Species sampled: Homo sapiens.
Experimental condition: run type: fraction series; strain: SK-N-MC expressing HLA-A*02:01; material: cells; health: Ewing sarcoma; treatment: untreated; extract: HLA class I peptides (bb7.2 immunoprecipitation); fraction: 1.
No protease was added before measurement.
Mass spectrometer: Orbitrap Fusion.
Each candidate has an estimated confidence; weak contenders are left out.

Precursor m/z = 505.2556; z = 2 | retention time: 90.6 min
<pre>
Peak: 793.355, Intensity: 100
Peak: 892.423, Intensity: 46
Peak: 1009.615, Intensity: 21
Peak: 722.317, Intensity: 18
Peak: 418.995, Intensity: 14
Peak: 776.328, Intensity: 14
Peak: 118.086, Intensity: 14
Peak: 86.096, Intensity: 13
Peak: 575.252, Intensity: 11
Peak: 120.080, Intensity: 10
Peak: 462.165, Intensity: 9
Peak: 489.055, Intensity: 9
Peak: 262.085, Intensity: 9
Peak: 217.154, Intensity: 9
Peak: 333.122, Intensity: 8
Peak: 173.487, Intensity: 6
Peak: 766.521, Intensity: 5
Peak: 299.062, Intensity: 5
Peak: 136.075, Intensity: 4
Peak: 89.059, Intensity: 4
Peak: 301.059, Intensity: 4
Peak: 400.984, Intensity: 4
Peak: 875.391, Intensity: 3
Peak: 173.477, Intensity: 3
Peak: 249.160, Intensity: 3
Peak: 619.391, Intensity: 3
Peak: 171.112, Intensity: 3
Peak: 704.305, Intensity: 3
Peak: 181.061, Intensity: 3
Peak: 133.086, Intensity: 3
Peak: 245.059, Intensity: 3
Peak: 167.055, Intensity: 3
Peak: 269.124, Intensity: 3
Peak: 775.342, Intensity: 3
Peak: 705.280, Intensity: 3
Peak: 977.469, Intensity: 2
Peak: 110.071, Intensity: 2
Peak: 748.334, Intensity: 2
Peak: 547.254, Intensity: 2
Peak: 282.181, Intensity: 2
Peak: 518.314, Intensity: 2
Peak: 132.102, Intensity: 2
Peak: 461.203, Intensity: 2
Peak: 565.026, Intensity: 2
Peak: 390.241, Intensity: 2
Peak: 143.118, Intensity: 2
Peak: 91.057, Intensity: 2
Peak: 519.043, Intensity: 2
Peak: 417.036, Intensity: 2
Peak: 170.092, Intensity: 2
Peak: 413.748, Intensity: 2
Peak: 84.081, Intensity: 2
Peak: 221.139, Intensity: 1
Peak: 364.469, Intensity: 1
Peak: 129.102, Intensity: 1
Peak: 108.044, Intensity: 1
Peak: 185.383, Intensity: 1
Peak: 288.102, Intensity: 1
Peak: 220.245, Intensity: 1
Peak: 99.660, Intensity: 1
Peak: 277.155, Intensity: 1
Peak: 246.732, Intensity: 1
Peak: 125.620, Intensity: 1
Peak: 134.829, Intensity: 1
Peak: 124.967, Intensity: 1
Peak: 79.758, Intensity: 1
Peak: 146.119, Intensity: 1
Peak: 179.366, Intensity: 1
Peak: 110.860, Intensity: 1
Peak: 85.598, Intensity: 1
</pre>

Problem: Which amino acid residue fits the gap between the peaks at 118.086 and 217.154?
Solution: It works out to 99.068, which fits valine (V) (residue mass 99.068).

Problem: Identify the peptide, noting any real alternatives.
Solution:
  NM[Oxidation]AELFAVV, probability 0.99

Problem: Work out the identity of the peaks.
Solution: y1 (118.09), y2 (217.15), b2 (262.09), b3 (333.12), b4 (462.17), b5 (575.25), b6 (722.32), b7 (793.36), b8 (892.42), b2-NH3 (245.06), b3-CH4SO (269.12), b6-H2O (704.31), b7-H2O (775.34), b7-NH3 (776.33), b8-NH3 (875.39), a5 (547.25), internal-AV-CO (143.12), internal-AV (171.11), internal-M[Oxidation]AEL (461.20), immonium L/I (86.10), immonium F (120.08)

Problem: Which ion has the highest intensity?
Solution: The peak at m/z 793.355 is assigned to b7, which represents the first 7 residues (NMAELFA), charge 1+.

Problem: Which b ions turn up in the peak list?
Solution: b2, b3, b4, b5, b6, b7 and b8.

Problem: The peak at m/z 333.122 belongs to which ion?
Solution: m/z 333.122 is due to b3, that is, the first 3 residues (NMA), charge 1+.

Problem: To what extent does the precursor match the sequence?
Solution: Taking 505.2548 as the calculated m/z, the error equals +1.6 ppm.